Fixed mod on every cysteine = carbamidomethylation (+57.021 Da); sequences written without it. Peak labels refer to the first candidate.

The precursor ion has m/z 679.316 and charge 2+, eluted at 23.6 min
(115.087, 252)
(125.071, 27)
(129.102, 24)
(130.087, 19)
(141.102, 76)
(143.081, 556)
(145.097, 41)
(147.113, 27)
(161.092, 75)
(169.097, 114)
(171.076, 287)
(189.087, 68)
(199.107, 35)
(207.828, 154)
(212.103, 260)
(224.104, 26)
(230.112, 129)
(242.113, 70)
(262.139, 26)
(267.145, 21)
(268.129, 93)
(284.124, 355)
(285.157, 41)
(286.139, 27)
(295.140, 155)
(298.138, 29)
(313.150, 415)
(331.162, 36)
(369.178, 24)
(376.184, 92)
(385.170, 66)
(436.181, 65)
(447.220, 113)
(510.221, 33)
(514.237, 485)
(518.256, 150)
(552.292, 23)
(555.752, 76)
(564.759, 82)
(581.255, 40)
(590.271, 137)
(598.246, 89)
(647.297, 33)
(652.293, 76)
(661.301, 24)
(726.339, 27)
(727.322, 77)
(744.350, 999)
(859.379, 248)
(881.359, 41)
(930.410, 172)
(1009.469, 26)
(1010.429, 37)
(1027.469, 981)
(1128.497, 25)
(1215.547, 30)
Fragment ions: 147.113 [y1+]; 262.139 [y2+]; 376.184 [y3+]; 447.220 [y4+]; 518.256 [y5+]; 647.297 [y6+]; 744.350 [y7+]; 859.379 [y8+]; 930.410 [y9+]; 1027.469 [y10+]; 514.237 [y10++]; 564.759 [y11++]; 1215.547 [y12+]; 143.081 [b2+]; 230.112 [b3+]; 331.162 [b4+]; 129.102 [y1-H2O+]; 130.087 [y1-NH3+]; 726.339 [y7-H2O+]; 727.322 [y7-NH3+]; 555.752 [y11-H2O++]; 125.071 [b2-H2O+]; 212.103 [b3-H2O+]; 313.150 [b4-H2O+]; 115.087 [a2+]; 141.102 [int(PA-CO)]; 161.092 [int(ST-CO)]; 169.097 [int(PA)]; 171.076 [int(ST-H2O)]; 189.087 [int(ST)]; 199.107 [int(TP)]; 268.129 [int(STP-H2O)]; 284.124 [int(PAD)]; 286.139 [int(STP)]; 298.138 [int(PEA)]; 369.178 [int(PEAA)]; 385.170 [int(TPAD)]; 510.221 [int(PADPE)]; 581.255 [int(PADPEA)]; 598.246 [int(PEAAND)]
Call: AASTPADPEAANDK
Reliability: very strong
Other candidates: -
Chemical formula: C55H88N16O24
Explained intensity: 88%
Bonds covered: 12 of 13
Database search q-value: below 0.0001
From protein: DUF11 domain-containing protein (RAM_01640, A0A9R0NQK6)
Order taken from the database: none

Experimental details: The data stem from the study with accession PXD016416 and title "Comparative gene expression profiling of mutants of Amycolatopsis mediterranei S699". Sample origin: Amycolatopsis mediterranei S699. Cells lysed in SDS/DTT buffer with heat-freeze cycles and bead beating, acetone/TCA precipitation, trypsin digestion (in-solution or in-gel), nanoLC C18 reversed-phase with data-dependent MS/MS on an Orbitrap. Protease: trypsin. The instrument used was Q Exactive.